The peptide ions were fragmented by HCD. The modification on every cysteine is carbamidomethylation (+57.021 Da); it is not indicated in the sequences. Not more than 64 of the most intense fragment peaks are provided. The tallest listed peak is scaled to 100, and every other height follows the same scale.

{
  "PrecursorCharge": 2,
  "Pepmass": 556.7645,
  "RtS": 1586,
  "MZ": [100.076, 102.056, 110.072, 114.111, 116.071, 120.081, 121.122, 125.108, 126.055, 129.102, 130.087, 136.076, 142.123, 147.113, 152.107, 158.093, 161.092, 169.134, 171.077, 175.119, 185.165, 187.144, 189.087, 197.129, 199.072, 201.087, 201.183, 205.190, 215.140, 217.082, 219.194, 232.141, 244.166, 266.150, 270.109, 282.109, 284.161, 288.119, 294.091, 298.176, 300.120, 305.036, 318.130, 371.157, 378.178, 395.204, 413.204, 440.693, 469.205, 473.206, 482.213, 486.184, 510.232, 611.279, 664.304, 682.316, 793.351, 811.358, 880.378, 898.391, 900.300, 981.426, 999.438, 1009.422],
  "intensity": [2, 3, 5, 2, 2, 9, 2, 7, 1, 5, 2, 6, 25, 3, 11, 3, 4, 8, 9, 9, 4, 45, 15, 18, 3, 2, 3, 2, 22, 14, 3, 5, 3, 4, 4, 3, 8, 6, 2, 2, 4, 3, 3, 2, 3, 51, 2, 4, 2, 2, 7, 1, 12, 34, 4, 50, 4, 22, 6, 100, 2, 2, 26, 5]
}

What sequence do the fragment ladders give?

The precursor at m/z 556.7645, charge 2+, has a neutral mass of 1111.514 Da.

y ladder as read from the C-terminus, with water plus a proton (19.018) as the base:
y1 175.119: +156.101 = R
y2 232.141: +57.022 = G
y3 395.204: +163.063 = Y
y4 510.232: +115.028 = D
y5 611.279: +101.047 = T
y6 682.316: +71.037 = A
y7 811.358: +129.042 = E
y8 898.391: +87.033 = S
y9 999.438: +101.047 = T
What is left from the last y ion to MH+: 113.08 = L/I

For the matched peptide, LTSEATDYGR, the calculated mass is 1111.515 Da. The mass differences alone cannot distinguish L from I.

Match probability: 0.99
What each peak is: 102.056 (imm. E), 136.076 (imm. Y), 158.093 (y1-NH3), 161.092 (int(TS-CO)), 171.077 (int(TS-H2O)), 175.119 (y1), 187.144 (a2), 189.087 (int(TS)), 197.129 (b2-H2O), 199.072 (int(SE-H2O)), 201.087 (int(EA)), 215.140 (b2), 217.082 (int(SE)), 232.141 (y2), 270.109 (int(SEA-H2O)), 284.161 (b3-H2O), 288.119 (int(SEA)), 300.120 (int(TSE-H2O)), 318.130 (int(TSE)), 378.178 (y3-NH3), 395.204 (y3), 413.204 (b4-H2O), 440.693 (y8-H2O^2), 510.232 (y4), 611.279 (y5), 664.304 (y6-H2O), 682.316 (y6), 793.351 (y7-H2O), 811.358 (y7), 880.378 (y8-H2O), 898.391 (y8), 981.426 (y9-H2O), 999.438 (y9)